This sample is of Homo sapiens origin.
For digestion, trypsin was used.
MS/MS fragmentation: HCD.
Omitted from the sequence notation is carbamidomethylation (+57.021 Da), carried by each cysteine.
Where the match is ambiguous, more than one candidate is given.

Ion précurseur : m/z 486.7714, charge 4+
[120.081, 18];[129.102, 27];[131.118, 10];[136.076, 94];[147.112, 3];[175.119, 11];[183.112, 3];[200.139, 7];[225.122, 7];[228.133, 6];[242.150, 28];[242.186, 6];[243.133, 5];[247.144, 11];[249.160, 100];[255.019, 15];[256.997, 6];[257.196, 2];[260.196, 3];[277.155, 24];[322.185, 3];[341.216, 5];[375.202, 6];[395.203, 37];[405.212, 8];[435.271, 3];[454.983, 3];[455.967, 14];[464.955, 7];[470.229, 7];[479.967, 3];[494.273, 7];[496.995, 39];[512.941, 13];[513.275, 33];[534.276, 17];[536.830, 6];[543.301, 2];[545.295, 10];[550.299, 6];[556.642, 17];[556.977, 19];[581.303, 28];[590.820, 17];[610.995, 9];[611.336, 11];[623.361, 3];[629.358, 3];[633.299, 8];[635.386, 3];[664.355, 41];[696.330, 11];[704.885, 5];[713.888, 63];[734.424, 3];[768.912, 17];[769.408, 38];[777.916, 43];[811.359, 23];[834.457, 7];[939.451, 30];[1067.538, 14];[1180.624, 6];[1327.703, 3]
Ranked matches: {"LYIQVFLKKDDSVGYR": "very strong, 99%"}
PTMs: none | Molecular formula: C91H142N22O25 | From protein: ER membrane protein complex subunit 1 (EMC1, Q8N766) | Protein positions: 405-420 | Species: Homo sapiens | Neutral mass: 1943.056 Da
Peak assignments: 175.12 [y1], 395.20 [y3], 494.27 [y4], 581.30 [y5], 696.33 [y6], 811.36 [y7], 939.45 [y8], 470.23 [y8 2+], 1067.54 [y9], 534.28 [y9 2+], 1180.62 [y10], 590.82 [y10 2+], 1327.70 [y11], 664.36 [y11 2+], 713.89 [y12 2+], 777.92 [y13 2+], 834.46 [y14 2+], 556.64 [y14 3+], 611.00 [y15 3+], 277.16 [b2], 704.89 [y12-H2O 2+], 768.91 [y13-H2O 2+], 769.41 [y13-NH3 2+], 249.16 [a2], 200.14 [int QV-CO], 228.13 [int QV], 242.15 [int IQ], 242.19 [int LK], 247.14 [int VF], 257.20 [int KK], 341.22 [int IQV], 375.20 [int QVF], 405.21 [int YIQ], 120.08 [Imm-F], 136.08 [Imm-Y], 556.98 [y14 3+ 13C]